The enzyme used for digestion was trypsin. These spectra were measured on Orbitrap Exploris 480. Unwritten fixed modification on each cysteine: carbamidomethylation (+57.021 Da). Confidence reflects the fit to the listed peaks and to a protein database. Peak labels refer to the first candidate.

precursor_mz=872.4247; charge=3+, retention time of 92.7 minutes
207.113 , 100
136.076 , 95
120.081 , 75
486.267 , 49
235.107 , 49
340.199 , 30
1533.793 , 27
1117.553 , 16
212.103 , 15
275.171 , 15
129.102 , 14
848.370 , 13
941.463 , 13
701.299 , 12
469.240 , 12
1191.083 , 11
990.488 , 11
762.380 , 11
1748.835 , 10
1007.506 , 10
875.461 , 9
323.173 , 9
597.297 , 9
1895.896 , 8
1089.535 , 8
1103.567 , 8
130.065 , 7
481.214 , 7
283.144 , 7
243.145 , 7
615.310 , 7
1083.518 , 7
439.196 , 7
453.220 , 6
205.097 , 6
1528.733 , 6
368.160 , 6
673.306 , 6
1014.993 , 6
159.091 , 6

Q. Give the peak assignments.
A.
m/z 275.171: y2
m/z 486.267: y4
m/z 615.310: y5
m/z 762.380: y6
m/z 875.461: y7
m/z 990.488: y8
m/z 1103.567: y9
m/z 1533.793: y13
m/z 1007.506: y18^2+
m/z 1117.553: y20^2+
m/z 1191.083: y21^2+
m/z 235.107: b2
m/z 439.196: b4
m/z 469.240: y4-NH3
m/z 597.297: y5-H2O
m/z 207.113: a2
m/z 205.097: int. FG
m/z 212.103: int. PN
m/z 243.145: int. NK
m/z 340.199: int. PNK
m/z 368.160: int. YFG
m/z 120.081: imm F
m/z 136.076: imm Y

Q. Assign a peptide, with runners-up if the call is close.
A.
1. AYFGYGSQAHPSFVIDLFEPNKQ (99%)

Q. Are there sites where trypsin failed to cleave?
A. 1 in total, after K22.

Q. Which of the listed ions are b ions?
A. b2 and b4.

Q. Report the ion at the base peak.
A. The ion a2 gives the peak at m/z 207.113; it corresponds to the first 2 residues (AY), charge 1+, minus CO.

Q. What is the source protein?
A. ABC-type dipeptide transport system, periplasmic component (Ferpe_0409, H9UAK6), residues 319 to 341.